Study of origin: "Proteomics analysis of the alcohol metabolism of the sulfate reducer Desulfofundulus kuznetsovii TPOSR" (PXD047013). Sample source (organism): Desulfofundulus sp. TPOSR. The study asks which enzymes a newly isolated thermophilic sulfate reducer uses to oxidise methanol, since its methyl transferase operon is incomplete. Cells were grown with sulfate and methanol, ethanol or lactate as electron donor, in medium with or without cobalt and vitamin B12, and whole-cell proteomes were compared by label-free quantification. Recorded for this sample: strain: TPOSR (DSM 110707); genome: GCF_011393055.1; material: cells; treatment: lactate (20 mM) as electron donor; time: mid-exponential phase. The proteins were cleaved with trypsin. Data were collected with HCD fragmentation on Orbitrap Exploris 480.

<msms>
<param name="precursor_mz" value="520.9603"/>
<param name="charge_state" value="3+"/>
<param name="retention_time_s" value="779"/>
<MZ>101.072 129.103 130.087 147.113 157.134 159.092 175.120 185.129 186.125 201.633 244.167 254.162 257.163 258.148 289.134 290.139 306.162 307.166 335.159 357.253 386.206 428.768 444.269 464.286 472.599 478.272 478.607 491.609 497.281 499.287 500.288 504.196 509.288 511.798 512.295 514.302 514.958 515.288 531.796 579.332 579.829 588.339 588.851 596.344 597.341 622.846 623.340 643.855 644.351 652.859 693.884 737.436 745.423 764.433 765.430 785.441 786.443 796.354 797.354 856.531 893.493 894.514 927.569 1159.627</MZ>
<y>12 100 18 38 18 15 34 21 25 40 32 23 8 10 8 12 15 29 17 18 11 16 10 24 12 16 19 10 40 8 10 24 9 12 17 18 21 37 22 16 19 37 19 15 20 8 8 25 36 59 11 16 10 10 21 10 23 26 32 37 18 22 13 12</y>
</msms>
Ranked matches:
#1 AGKEIIFREDARR (0.99)
Calculated mass: 1559.8532 Da; Backbone bonds with an ion: 7 of 12; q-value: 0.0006; Precursor neutral mass: 1559.859 Da; Residues whose order the peaks leave open: I6-D10, A11-R12
Ion assignments: 101.072 (a(2)); 175.120 (y(1)); 201.633 (y(3)^2); 257.163 (b(3)); 386.206 (b(4)); 478.272 (y(11)^3); 478.607 (y(11)^3 M+1); 497.281 (y(12)^3); 499.287 (b(5)); 514.958 (precursor-18^3); 515.288 (precursor-17^3); 531.796 (y(8)^2); 579.332 (y(9)-18^2); 579.829 (y(9)-17^2); 588.339 (y(9)^2); 643.855 (y(10)-18^2); 644.351 (y(10)-17^2); 652.859 (y(10)^2); 693.884 (b(12)^2); 745.423 (y(12)^2); 1159.627 (b(10))